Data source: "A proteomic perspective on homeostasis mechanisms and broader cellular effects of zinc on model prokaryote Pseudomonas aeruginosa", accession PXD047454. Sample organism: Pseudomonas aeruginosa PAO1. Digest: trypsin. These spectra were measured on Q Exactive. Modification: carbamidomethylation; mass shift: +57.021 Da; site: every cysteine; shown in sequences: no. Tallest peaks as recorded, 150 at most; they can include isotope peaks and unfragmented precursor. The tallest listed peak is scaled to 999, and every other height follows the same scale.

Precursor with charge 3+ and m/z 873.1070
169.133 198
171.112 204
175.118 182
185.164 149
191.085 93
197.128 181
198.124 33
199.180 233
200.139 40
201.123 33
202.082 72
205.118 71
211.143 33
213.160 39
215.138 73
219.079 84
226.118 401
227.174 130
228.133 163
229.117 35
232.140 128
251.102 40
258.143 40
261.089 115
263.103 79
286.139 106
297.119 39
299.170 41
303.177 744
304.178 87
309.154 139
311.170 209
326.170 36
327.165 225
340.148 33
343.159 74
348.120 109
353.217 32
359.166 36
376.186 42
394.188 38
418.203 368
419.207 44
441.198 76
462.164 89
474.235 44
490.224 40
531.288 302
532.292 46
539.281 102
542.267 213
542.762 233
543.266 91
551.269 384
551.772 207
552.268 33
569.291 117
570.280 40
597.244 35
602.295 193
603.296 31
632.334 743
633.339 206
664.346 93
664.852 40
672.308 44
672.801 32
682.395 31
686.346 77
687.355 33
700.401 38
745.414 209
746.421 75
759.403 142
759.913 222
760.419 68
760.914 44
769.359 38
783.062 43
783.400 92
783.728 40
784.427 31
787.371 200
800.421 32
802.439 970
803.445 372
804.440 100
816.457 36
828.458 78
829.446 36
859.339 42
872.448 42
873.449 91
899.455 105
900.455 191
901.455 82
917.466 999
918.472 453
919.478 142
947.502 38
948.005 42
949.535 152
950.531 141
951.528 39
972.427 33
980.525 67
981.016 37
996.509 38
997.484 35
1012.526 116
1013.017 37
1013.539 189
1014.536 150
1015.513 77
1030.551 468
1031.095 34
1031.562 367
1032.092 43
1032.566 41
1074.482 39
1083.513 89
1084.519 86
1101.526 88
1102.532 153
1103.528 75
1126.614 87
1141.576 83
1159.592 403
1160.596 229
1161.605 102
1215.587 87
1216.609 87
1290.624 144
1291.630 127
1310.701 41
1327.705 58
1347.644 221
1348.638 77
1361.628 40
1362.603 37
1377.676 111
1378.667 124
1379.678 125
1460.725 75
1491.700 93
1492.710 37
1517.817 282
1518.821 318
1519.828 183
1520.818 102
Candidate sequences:
#1 LLPQTFQGGALNSMEIDGLTLDAGR	90%
Formula: C113H185N31O38S | Mass error: -8.6 ppm | Explained intensity: 62% | Backbone bonds with an ion: 18 of 24 | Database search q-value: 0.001 | From protein: Probable porin (PA3038, Q9HZH0) | Protein positions: 152-176 | Precursor neutral mass: 2616.299 Da
Annotation: 917.466 y9, 802.439 y8, 303.177 y3, 632.334 y6, 1030.551 y10, 918.472 y9+i, 1159.592 y11, 226.118 internal-PQ, 803.445 y8+i, 418.203 y4, 1031.562 y10+i, 531.288 y5, 199.180 a2, 1160.596 y11+i, 327.165 internal-PQT, 745.414 y7, 633.339 y6+i, 171.112 internal-GL, 602.295 internal-PQTFQ, 1013.539 b10, 175.118 y1, 197.128 internal-LT-H2O, 228.133 internal-LN, 1014.536 b10+i, 1290.624 y12, 919.478 y9+2i, 309.154 internal-PQT-H2O, 227.174 b2, 232.140 y2, 1291.630 y12+i, 1379.678 y13+2i, 1378.667 y13+i, 261.089 internal-ME, 1377.676 y13, 348.120 internal-SME, 286.139 internal-IDG, 899.455 y9-H2O, 1161.605 y11+2i, 191.085 internal-SM-CO, 1491.700 y14, 462.164 internal-NSME, 1126.614 b11, 304.178 y3+i, 219.079 internal-SM, 1141.576 y11-H2O, 828.458 b7, 746.421 y7+i, 215.138 internal-LT, 202.082 internal-NS, 1327.705 b13, 532.292 y5+i, 419.207 y4+i, 474.235 internal-PQTF, 299.170 internal-ALN, 1032.566 y10+2i, 200.139 internal-LN-CO, 700.401 b6, 996.509 b10-NH3, 1492.710 y14+i, 229.117 internal-ID, 198.124 internal-PQ-CO, 211.143 internal-LP, 201.123 internal-ID-CO, 784.427 y8-H2O, 682.395 b6-H2O, 603.296 internal-PQTFQ+i